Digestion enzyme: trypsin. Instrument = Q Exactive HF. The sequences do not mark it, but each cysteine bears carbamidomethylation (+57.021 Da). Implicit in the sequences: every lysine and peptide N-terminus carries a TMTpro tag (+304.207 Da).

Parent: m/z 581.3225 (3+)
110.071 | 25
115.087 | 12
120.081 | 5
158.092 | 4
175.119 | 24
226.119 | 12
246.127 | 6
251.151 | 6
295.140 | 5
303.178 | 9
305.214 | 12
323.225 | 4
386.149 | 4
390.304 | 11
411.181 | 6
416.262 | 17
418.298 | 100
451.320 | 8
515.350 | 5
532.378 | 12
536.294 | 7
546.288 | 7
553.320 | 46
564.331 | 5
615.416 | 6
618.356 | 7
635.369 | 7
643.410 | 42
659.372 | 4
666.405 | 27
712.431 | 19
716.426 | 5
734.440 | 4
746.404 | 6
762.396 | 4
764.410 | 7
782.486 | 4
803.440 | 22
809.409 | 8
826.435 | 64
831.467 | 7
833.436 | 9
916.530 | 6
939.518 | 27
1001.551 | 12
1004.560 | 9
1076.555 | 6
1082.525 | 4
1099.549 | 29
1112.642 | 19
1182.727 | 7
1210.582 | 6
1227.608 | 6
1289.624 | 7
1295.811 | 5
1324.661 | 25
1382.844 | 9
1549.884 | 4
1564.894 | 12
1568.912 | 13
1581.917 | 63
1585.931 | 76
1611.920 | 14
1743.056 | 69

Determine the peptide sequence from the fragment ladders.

The precursor ion at m/z 581.3225 carries charge 3+, so its neutral mass is 1740.946 Da.

The y-ion series, read from the C-terminus, with a start of 19.018 (water plus a proton):
y1 175.119: +156.101 = R
y2 303.178: +128.059 = Q
y3 416.262: +113.084 = L/I
y4 553.320: +137.058 = H
y5 666.405: +113.085 = L/I
y6 826.435: +160.030 = C(+57.02)
y7 939.518: +113.083 = L/I
y8 1099.549: +160.031 = C(+57.02)
y9 1227.608: +128.059 = Q
y10 1324.661: +97.053 = P
What is left from the last y ion to MH+: 417.29 = L/I with the terminal +304.21

In the b series, reading runs from the N-terminus and begins at a proton (1.007):
b1 418.298: +417.291 = L/I with the terminal +304.21
b2 515.350: +97.052 = P
b3 643.410: +128.060 = Q
b4 803.440: +160.030 = C(+57.02)
b5 916.530: +113.090 = L/I
b6 1076.555: +160.025 = C(+57.02)

The spectrum matches LPQCLCIHLQR, whose calculated mass is 1740.945 Da. The mass differences alone cannot distinguish L from I.

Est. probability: 99%
Explained peaks:
418.30  b(1)
826.44  y(6)
553.32  y(4)
643.41  b(3)
1099.55  y(8)
666.41  y(5)
939.52  y(7)
110.07  immonium H
1324.66  y(10)
175.12  y(1)
803.44  b(4)
416.26  y(3)
226.12  PQ internal
305.21  cleaved tag
390.30  a(1)
303.18  y(2)
809.41  y(6)-NH3
536.29  y(4)-NH3
251.15  IH internal
1210.58  y(9)-NH3
916.53  b(5)
1227.61  y(9)
1076.56  b(6)
411.18  CIH internal
615.42  a(3)
515.35  b(2)
386.15  PQC internal
1082.53  y(8)-NH3
158.09  y(1)-NH3